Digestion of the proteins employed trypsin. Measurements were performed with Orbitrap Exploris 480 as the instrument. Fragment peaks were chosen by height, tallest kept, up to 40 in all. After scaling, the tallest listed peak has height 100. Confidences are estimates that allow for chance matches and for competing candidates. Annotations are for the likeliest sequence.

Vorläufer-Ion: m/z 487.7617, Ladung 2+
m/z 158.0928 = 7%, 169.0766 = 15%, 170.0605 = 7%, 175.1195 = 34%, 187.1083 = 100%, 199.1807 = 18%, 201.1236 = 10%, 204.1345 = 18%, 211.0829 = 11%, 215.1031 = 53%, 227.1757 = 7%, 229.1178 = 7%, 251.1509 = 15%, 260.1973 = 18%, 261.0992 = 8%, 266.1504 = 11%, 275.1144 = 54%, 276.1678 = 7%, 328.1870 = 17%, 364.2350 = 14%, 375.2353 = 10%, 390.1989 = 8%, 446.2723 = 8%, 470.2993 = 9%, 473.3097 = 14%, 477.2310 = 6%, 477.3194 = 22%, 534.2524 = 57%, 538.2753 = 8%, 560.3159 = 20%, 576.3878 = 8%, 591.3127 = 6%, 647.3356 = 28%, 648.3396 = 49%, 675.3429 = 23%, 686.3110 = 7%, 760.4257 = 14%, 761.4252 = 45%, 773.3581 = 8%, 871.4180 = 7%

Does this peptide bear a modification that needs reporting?
Nope.

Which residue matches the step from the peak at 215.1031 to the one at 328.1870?
The spacing comes out at 113.0839. That corresponds to leucine or isoleucine (L/I), residue mass 113.0841.

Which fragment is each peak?
y2 204.1345
y4 390.1989
y5 477.2310
y6 534.2524
y7 647.3356
y8 760.4257
b2 215.1031
b3 328.1870
a2 187.1083

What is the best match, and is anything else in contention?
{"DVLLGSGEGK": "99%"}

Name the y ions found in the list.
y2, y4, y5, y6, y7 and y8.

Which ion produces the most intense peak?
Peak at m/z 187.1083, assigned a2: the first 2 residues (DV), charge 1+, minus CO.